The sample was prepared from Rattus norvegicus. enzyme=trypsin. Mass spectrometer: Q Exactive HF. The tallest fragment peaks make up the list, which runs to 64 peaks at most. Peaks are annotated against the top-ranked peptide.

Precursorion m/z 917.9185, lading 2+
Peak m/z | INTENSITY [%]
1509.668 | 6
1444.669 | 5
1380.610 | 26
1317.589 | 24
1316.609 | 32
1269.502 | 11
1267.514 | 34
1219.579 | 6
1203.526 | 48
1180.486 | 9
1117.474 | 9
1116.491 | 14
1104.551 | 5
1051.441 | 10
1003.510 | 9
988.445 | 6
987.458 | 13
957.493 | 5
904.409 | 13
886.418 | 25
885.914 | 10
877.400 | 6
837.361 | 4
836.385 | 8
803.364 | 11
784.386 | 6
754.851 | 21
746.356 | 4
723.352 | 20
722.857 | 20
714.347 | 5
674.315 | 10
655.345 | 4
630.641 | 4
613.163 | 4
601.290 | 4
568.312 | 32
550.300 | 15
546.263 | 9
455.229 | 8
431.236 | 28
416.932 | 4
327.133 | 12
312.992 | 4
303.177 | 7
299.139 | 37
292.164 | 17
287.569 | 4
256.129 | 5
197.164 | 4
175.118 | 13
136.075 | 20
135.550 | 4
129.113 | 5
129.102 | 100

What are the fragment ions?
{"129.113": "imm R", "136.075": "imm Y", "175.118": "y1", "292.164": "int. YK", "299.139": "a2", "303.177": "y2", "327.133": "b2", "431.236": "y3", "455.229": "b3", "546.263": "y4", "550.300": "b4-H2O", "568.312": "b4", "655.345": "b5", "674.315": "y5", "722.857": "y12-CH4SO(2+)", "723.352": "y12-CH4SO(2+) M+1", "754.851": "y12(2+)", "784.386": "b6", "803.364": "y6", "836.385": "y13(2+)", "885.914": "precursor-CH4SO(2+)", "904.409": "y7", "1051.441": "y8", "1116.491": "y9-CH4SO", "1180.486": "y9", "1203.526": "y10-CH4SO", "1267.514": "y10", "1316.609": "y11-CH4SO", "1380.610": "y11"}

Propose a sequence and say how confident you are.
YYKLSEM[Oxidation]TEQDQQR
Chance of being right: 99%